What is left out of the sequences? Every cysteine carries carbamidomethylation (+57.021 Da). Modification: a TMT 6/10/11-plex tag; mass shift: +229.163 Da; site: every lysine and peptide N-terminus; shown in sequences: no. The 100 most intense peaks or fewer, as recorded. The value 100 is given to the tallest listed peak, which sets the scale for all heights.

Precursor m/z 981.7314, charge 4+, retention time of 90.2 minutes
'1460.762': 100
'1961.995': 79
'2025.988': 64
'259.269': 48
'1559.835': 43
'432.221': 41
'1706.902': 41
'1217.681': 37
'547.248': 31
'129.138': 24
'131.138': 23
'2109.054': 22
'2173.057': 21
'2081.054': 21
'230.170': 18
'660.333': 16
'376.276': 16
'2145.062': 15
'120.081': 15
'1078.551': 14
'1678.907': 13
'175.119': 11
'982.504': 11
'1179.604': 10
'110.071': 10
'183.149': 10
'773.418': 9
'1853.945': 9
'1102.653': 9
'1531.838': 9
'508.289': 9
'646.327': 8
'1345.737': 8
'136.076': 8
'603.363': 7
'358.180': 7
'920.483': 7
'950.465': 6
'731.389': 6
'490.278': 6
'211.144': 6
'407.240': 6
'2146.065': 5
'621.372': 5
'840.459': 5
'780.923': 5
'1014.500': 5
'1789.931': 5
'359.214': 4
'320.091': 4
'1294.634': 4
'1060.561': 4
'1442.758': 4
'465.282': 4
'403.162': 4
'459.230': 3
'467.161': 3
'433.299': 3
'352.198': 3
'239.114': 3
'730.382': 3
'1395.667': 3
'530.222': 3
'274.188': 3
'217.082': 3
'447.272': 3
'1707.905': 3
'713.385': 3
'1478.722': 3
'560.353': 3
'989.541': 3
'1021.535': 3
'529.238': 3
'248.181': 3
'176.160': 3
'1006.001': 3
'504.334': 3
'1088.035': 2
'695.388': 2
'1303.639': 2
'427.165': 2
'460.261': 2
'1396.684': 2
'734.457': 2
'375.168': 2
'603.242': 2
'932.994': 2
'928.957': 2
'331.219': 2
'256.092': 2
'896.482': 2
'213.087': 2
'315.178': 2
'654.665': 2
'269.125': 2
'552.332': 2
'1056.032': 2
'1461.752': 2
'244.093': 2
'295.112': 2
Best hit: ETGEVKDQDVFM[Oxidation]GDFPIM[Oxidation]TDTGTFIINGAER, probable, 90%
PTMs: oxidation on M12 and oxidation on M18 | Formula: C165[13C]8H269N39[15N]2O58S2 | Mass error: -1.2 ppm | Matched intensity: 65% | Bonds covered: 14 of 30 | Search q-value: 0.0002 | Order not fixed by the main ion series: G3-E4, V5-K6, G13-D14, P16-N27, G28-E30
Peak identities: Imm-F 120.081, reporter 129.138, reporter 131.138, y1 175.119, int(PI-CO) 183.149, int(PI) 211.144, int(TD) 217.082, cleaved tag 230.170, int(DQ) 244.093, int(FM[Oxidation]) 295.112, int(M[Oxidation]GD) 320.091, a1 331.219, int(PIM[Oxidation]) 358.180, b1 359.214, y4 432.221, int(PIM[Oxidation]T) 459.230, b2 460.261, int(FM[Oxidation]GD) 467.161, y5-NH3 529.238, b4 646.327, b6 1102.653, b7 1217.681, b8 1345.737, b9-H2O 1442.758, b9 1460.762, a10 1531.838, b10 1559.835, a11 1678.907, b11 1706.902, b11 isotope 1707.905, b12-CH4SO 1789.931, b12 1853.945, b14-CH4SO 1961.995, b14 2025.988, b15-CH4SO 2109.054, a15 2145.062, a15 isotope 2146.065, b15 2173.057

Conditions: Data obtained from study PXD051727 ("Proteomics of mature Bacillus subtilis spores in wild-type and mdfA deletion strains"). In terms of species, the sample is from Bacillus subtilis PY79. Proteins were digested with trypsin. The peptides were measured on Orbitrap Fusion.